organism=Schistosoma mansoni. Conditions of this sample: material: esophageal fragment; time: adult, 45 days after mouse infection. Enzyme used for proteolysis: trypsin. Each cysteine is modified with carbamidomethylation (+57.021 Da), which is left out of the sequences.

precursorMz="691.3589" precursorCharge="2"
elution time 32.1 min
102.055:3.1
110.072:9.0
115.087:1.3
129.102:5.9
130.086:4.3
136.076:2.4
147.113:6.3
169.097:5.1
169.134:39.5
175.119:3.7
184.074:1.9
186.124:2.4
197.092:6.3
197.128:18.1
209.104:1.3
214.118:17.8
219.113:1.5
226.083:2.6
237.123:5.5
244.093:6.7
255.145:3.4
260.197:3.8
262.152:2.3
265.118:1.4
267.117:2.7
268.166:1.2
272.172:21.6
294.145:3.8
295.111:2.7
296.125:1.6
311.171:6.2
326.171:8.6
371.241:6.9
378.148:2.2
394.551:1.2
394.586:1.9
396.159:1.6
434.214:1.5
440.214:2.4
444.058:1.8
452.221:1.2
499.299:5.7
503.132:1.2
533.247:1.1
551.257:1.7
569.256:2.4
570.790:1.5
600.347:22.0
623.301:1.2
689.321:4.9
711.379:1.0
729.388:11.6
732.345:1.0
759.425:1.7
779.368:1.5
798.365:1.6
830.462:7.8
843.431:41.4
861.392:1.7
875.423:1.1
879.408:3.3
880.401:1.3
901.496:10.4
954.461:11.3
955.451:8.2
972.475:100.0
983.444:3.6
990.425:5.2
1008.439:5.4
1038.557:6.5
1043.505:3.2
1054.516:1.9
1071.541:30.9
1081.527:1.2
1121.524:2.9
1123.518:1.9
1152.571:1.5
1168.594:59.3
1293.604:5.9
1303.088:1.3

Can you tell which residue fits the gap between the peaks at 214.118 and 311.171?
The difference is 97.053, which corresponds to proline (P), residue mass 97.053.

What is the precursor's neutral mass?
1380.703 Da, which is the difference m/z − 1.00728 multiplied by 2.

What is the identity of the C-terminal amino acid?
R, arginine.

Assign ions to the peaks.
  175.119 y1 +R
  272.172 y2 +P
  371.241 y3 +V
  499.299 y4 +Q
  600.347 y5 +T
  729.388 y6 +E
  843.431 y7 +N
  972.475 y8 +E
  1071.541 y9 +V
  1168.594 y10 +P
  214.118 b2 +VN
  311.171 b3 +P
  255.145 y2-NH3
  711.379 y6-H2O
  954.461 y8-H2O
  955.451 y8-NH3
  1054.516 y9-NH3
  197.092 b2-NH3
  294.145 b3-NH3
  186.124 a2
  169.134 internal PV-CO
  197.128 internal PV
  226.083 internal EN-H2O
  244.093 internal EN
  326.171 internal PVE
  440.214 internal NPVE
  569.256 internal PVENE
  102.055 immonium E

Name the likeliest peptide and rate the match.
- VNPVENETQVPR | high, 99%

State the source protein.
Mitochondrial proton/calcium exchanger protein (A0A5K4F3M2), residues 86 to 97.